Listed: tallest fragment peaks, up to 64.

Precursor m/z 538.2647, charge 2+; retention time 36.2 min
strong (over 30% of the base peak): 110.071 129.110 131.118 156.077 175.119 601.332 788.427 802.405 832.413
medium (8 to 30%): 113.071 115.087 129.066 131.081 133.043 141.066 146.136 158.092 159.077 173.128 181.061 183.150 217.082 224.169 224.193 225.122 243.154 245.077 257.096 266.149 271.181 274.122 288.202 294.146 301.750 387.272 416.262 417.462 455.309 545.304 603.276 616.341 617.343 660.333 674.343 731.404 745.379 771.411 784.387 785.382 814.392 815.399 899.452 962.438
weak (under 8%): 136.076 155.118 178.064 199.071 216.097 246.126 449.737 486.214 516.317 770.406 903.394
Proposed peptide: LC[+57.0215]QEEQLR
Confidence in the match: very high
Modifications: carbamidomethylation on C2
Formula: C43H74N14O16S
Bonds covered: 7 of 7
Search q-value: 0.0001
Precursor neutral mass: 1074.515 Da
Order not shown by the fragments: none
What each peak is: imm C(cam) at 133.043, y1-NH3 at 158.092, y1 at 175.119, a2 at 246.126, b2 at 274.122, y2 at 288.202, y3 at 416.262, y4 at 545.304, y5 at 674.343, y6-H2O at 784.387, y6-NH3 at 785.382, y6 at 802.405, y7 at 962.438

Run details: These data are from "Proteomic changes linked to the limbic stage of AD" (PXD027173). Sample origin: Homo sapiens. Sample conditions: material: brain tissue, entorhinal cortex; clinical group: Alzheimer's disease (Braak stage III-IV); extract: NAS-d3 chemical acetylation, unenriched peptides (global proteome and acetylome). Digestion was done with trypsin. MS/MS on Q Exactive HF, fragmentation by HCD.